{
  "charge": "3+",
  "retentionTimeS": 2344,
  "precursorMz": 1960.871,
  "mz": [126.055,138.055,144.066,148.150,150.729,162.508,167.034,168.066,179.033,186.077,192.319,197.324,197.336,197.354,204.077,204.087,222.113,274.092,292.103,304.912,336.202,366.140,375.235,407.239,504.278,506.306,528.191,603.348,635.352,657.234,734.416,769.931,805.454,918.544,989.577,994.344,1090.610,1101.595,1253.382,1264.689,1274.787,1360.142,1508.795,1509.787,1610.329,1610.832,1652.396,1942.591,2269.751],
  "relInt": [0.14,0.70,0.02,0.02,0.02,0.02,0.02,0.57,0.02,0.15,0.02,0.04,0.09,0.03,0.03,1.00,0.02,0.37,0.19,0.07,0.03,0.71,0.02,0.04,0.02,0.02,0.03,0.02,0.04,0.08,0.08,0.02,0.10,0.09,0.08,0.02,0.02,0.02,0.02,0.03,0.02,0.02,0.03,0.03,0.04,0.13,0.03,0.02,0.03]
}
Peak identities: 375.235 y3+ +ISR, 504.278 y4+ +E, 603.348 y5+ +V, 1264.689 y11+, 336.202 b3+ +VVH, 407.239 b4+ +A, 506.306 b5+ +V, 635.352 b6+ +E, 734.416 b7+ +V, 805.454 b8+ +A, 918.544 b9+ +L, 989.577 b10+ +A, 1090.610 b11+ +T, 138.055 HexNAc fragment, 144.066 HexNAc fragment, 168.066 HexNAc-2H2O, 186.077 HexNAc-H2O, 204.087 HexNAc, 366.140 HexHexNAc, 528.191 Hex2HexNAc, 1508.795 Y0++, 1610.329 Y1++, 1610.832 Y1++ M+1
ID: VVHAVEVALATFNAESNGSYLQLVEISR with an N-glycan of about 2864 Da, composition not settled, high
Measured neutral mass: 5879.591 Da

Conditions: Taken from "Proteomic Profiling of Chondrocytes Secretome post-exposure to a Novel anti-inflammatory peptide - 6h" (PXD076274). The sample derives from Homo sapiens. Conditions of this sample: strain: SW1353. Protein digestion was performed with trypsin. For these measurements the instrument was Q Exactive HF.